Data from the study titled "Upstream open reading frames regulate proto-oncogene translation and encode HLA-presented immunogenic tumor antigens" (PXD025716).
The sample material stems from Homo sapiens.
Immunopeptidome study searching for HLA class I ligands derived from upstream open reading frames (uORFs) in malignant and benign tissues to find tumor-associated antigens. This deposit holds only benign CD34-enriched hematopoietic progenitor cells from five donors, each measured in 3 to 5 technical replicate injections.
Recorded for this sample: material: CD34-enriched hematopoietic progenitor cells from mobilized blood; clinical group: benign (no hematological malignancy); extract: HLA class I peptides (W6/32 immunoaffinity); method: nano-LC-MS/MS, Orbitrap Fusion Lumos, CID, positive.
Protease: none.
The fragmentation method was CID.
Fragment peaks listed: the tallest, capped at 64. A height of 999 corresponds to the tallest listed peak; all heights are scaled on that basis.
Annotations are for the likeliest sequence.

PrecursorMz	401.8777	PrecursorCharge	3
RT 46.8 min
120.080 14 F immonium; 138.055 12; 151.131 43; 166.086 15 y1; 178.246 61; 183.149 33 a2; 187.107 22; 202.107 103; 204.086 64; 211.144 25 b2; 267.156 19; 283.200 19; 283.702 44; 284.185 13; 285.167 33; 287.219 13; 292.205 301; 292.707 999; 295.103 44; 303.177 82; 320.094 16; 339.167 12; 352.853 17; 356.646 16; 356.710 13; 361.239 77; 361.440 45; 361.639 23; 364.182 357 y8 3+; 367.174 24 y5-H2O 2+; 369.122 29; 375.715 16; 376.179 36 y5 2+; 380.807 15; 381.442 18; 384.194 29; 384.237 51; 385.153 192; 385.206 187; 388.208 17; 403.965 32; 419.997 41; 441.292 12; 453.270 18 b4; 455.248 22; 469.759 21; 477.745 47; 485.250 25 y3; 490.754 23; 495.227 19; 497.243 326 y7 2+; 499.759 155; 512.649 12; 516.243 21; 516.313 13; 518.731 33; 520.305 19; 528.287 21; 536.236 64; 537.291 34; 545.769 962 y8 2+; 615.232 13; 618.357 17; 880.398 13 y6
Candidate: LPLEEHYRF
Estimated confidence: 0.99
Formula: C57H82N14O15
Cleavages seen: 6 of 8
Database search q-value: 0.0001
Residues whose order the peaks leave open: E5-H6, Y7-R8